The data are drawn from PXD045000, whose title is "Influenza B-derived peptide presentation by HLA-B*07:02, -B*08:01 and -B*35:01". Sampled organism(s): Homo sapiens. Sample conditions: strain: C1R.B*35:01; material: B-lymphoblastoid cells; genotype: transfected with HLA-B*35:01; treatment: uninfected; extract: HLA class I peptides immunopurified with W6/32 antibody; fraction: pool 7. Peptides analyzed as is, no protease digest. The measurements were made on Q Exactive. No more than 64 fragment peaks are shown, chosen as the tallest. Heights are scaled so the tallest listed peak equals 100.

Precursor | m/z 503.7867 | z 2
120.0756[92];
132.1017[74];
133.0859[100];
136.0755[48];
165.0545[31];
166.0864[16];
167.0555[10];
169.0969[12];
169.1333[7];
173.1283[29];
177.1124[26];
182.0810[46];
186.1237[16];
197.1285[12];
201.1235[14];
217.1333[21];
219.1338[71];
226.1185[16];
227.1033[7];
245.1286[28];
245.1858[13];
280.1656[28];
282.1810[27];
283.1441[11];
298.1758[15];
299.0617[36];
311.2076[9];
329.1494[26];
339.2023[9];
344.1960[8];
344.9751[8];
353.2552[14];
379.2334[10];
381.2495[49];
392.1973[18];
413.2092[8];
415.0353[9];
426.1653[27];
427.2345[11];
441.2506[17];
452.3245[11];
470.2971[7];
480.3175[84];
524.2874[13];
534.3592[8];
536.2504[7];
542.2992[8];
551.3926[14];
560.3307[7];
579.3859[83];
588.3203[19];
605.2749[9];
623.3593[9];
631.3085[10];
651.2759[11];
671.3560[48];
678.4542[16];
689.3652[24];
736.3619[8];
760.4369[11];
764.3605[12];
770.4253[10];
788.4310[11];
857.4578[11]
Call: FPFPVTVSL - very high, 99%
Modifications: none
Bonds covered: 6 of 8
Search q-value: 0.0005
Source protein: Solute carrier family 35 member E1 (SLC35E1, Q96K37)
Species: Homo sapiens
Measured neutral mass: 1005.559 Da
Annotation:
120.0756[92] (?);
132.1017[74] (y1);
133.0859[100] (?);
136.0755[48] (?);
165.0545[31] (?);
166.0864[16] (?);
167.0555[10] (?);
169.0969[12] (?);
169.1333[7] (?);
173.1283[29] (?);
177.1124[26] (?);
182.0810[46] (?);
186.1237[16] (?);
197.1285[12] (?);
201.1235[14] (y2-H2O);
217.1333[21] (a2);
219.1338[71] (y2);
226.1185[16] (?);
227.1033[7] (?);
245.1286[28] (b2);
245.1858[13] (?);
280.1656[28] (PVT-H2O internal);
282.1810[27] (?);
283.1441[11] (?);
298.1758[15] (PVT internal);
299.0617[36] (?);
311.2076[9] (?);
329.1494[26] (?);
339.2023[9] (?);
344.1960[8] (FPV internal);
344.9751[8] (?);
353.2552[14] (?);
379.2334[10] (?);
381.2495[49] (?);
392.1973[18] (b3);
413.2092[8] (?);
415.0353[9] (?);
426.1653[27] (?);
427.2345[11] (?);
441.2506[17] (PFPV internal);
452.3245[11] (?);
470.2971[7] (?);
480.3175[84] (?);
524.2874[13] (?);
534.3592[8] (?);
536.2504[7] (?);
542.2992[8] (PFPVT internal);
551.3926[14] (?);
560.3307[7] (?);
579.3859[83] (?);
588.3203[19] (b5);
605.2749[9] (?);
623.3593[9] (?);
631.3085[10] (?);
651.2759[11] (?);
671.3560[48] (b6-H2O);
678.4542[16] (?);
689.3652[24] (b6);
736.3619[8] (?);
760.4369[11] (a7);
764.3605[12] (?);
770.4253[10] (b7-H2O);
788.4310[11] (b7);
857.4578[11] (b8-H2O)
Likely also present: VPALVVVFY [z=2] - y1 182.0810, b2 197.1285, y2 329.1494, b4 381.2495, b5 480.3175, b6 579.3859, b7 678.4542